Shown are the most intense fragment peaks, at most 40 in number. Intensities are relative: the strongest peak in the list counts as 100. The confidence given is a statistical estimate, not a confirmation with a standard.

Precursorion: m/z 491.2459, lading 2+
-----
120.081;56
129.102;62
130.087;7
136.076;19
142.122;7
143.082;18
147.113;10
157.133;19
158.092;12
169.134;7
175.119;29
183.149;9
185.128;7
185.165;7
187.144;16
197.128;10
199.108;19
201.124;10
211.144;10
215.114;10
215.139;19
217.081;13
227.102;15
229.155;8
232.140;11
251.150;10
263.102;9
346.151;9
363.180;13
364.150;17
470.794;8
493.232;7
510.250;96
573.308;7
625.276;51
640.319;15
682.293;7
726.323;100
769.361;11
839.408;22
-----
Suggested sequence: AAITDFMGR, probability 99%
Mods: none; Calculated mass: 980.4750 Da; Intensity explained: 68%; Backbone bonds with an ion: 7 of 8; From protein: Allergen (AA0117_g257, A0A177DTM5); Stretches of unproven order: none
Matched peaks: y1+ = 175.12 | y2+ = 232.14 | y3+ = 363.18 | y4+ = 510.25 | y5+ = 625.28 | y6+ = 726.32 | y7+ = 839.41 | b2+ = 143.08 | y1-NH3+ = 158.09 | y2-NH3+ = 215.11 | y3-NH3+ = 346.15 | int(AI-CO) = 157.13 | int(AI) = 185.13 | int(IT-CO) = 187.14 | int(IT-H2O) = 197.13 | int(IT) = 215.14 | int(TD) = 217.08 | int(DF) = 263.10 | int(TDF) = 364.15 | immonium F = 120.08

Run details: Sample details: organism: Alternaria alternata; material: resting conidia. Proteolysis: trypsin. Source instrument: Q Exactive.